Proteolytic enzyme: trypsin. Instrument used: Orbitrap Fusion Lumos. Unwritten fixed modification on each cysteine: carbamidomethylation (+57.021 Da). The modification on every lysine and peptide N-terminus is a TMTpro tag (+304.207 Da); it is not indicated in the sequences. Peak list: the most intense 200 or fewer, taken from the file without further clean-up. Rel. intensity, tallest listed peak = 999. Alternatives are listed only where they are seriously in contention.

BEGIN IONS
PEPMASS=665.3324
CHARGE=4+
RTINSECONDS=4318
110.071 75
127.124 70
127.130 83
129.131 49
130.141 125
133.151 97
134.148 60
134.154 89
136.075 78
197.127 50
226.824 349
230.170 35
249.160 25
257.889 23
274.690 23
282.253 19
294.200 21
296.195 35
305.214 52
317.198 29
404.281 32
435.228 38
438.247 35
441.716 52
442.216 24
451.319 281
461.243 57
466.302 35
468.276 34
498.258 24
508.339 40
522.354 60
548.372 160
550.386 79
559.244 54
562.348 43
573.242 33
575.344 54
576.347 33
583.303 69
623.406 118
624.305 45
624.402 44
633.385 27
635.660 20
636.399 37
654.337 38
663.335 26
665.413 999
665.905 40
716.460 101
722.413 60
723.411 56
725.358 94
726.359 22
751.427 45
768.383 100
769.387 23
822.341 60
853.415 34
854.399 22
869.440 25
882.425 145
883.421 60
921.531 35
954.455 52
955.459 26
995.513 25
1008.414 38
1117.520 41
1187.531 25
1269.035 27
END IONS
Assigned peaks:
mz,ion
127.124,tag reporter
127.130,tag reporter
129.131,tag reporter
130.141,tag reporter
133.151,tag reporter
134.148,tag reporter
134.154,tag reporter
136.075,imm. Y
305.214,intact tag
461.243,y4
468.276,b1
583.303,b2
624.305,y5
654.337,b3
725.358,y6
726.359,y6+i
768.383,b4
769.387,b4+i
853.415,y7
882.425,b5
883.421,b5+i
954.455,y8
955.459,y8+i
995.513,b6
1117.520,y9
Sequences that fit:
* YDANNIYLAAQYTQTYNATR (99%)
PTMs: only the fixed ones | Mass error: -1.6 ppm | Share of listed intensity explained: 31% | Bond coverage: 12 of 19 | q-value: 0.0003 | Precursor neutral mass: 2657.300 Da | Order not fixed by the main ion series: Y7-Q11, N17-R20